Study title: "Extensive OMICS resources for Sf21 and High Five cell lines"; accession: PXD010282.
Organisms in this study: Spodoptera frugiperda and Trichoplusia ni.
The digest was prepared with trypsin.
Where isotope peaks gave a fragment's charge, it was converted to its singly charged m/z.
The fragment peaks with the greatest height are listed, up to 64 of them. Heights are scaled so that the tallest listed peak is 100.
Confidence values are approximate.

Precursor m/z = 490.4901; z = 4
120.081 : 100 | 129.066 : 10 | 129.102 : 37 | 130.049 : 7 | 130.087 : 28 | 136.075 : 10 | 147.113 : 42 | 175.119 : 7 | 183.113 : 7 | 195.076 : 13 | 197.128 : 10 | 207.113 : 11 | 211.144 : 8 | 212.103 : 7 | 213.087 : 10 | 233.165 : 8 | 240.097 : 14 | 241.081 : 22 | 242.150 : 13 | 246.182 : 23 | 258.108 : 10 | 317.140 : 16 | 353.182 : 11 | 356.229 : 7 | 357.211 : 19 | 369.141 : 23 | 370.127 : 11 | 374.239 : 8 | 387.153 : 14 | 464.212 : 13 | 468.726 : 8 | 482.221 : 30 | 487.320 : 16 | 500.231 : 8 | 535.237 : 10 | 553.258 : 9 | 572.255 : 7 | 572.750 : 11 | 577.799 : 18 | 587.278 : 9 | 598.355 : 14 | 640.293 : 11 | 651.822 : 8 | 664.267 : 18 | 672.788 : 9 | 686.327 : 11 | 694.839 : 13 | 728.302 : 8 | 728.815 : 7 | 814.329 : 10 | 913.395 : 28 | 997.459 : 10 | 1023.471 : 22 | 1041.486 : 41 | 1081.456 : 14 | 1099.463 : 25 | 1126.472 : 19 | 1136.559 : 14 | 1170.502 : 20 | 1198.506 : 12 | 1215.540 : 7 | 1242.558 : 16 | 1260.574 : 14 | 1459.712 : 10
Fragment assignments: 147.113 [y1 +K], 246.182 [y2 +V], 374.239 [y3 +Q], 487.320 [y4 +L], 1041.486 [y9], 694.839 [y12++ +SFI], 1459.712 [y13 +A], 258.108 [b2 +QE], 387.153 [b3 +E], 500.231 [b4 +L], 129.102 [y1-H2O], 130.087 [y1-NH3], 356.229 [y3-H2O], 357.211 [y3-NH3], 598.355 [y5-NH3], 468.726 [y8-H2O++], 1023.471 [y9-H2O], 1136.559 [y10-H2O], 686.327 [y12-NH3++], 240.097 [b2-H2O], 241.081 [b2-NH3], 369.141 [b3-H2O], 370.127 [b3-NH3], 482.221 [b4-H2O], 553.258 [b5-H2O], 640.293 [b6-H2O], 242.150 [QL internal], 120.081 [immonium F]
First choice: QEELASFISTAEQLQVK with a calcium ion in place of two protons (+37.947 Da) (unlocalised)
P(correct): 90%
Precursor neutral mass: 1957.931 Da